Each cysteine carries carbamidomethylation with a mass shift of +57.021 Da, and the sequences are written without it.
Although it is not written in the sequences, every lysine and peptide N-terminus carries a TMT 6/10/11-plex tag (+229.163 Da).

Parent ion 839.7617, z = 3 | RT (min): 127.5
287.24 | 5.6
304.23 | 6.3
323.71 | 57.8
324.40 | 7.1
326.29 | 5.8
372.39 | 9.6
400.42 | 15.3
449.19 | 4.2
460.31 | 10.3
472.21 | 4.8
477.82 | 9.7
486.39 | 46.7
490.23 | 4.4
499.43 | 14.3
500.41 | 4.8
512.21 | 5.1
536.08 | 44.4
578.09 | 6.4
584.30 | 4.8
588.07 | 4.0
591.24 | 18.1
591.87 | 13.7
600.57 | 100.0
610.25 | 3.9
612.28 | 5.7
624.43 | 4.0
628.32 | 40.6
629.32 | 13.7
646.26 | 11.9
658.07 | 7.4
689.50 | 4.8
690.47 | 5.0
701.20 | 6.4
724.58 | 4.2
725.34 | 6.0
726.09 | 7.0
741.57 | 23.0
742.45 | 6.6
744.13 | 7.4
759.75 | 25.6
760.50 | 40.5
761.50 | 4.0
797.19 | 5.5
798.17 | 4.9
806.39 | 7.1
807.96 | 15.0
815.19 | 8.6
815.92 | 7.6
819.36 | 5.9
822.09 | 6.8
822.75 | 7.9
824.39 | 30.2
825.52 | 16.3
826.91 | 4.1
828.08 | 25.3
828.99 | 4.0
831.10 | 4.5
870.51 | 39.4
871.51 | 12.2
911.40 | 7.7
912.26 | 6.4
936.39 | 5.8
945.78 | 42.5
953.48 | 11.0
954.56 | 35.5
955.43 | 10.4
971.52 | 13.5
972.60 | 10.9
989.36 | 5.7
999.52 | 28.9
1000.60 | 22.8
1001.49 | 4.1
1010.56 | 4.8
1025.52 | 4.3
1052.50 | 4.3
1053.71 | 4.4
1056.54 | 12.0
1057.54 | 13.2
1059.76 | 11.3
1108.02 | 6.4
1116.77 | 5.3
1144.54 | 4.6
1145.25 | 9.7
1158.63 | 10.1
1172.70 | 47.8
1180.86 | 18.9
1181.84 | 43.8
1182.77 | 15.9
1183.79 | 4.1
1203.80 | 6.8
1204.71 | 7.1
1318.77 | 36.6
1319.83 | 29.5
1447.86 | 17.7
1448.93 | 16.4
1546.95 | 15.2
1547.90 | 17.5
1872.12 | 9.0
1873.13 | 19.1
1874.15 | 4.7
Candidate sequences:
1. GLVELEEGFDEVPLDADRER | 99%
Chemical formula: C106[13C]4H174N27[15N]O39
Cleavages seen: 16 of 19
Protein: FF domain-containing protein (PAPYR_6198, A0ABQ8UIQ2)
Observed mass: 2516.263 Da
Labelled peaks: 600.57: y10(2+); 323.71: y5(2+); 486.39: y8(2+); 536.08: y9(2+); 945.78: y16(2+); 628.32: b4; 870.51: b6; 1318.77: b10; 954.56: y8-NH3; 824.39: y14(2+); 1319.83: b10 isotope; 999.52: b7; 759.75: y13(2+); 741.57: b5; 1000.60: b7 isotope; 1447.86: b11; 1547.90: b12 isotope; 1448.93: b11 isotope; 400.42: b2; 1546.95: b12; 499.43: b3; 629.32: b4 isotope; 971.52: y8; 871.51: b6 isotope; 1056.54: b8; 646.26: y5; 1059.76: y18(2+); 953.48: y8-H2O; 955.43: y8-NH3 isotope; 460.31: y3; 372.39: a2; 1872.12: b15; 822.75: b13(2+); 658.07: y11(2+); 1203.80: b9; 742.45: b5 isotope; 304.23: y2; 287.24: b1; 500.41: b3 isotope; 1052.50: y9-H2O

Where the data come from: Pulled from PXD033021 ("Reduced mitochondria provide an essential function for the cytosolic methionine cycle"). Organism(s): Paratrimastix pyriformis. The sample: material: cells; tmt channels: differential centrifugation subcellular fractions (LOPIT). Protease for the digest: trypsin. Run on Orbitrap Fusion, fragmented with CID. Fragment tolerance: 0.5 m/z.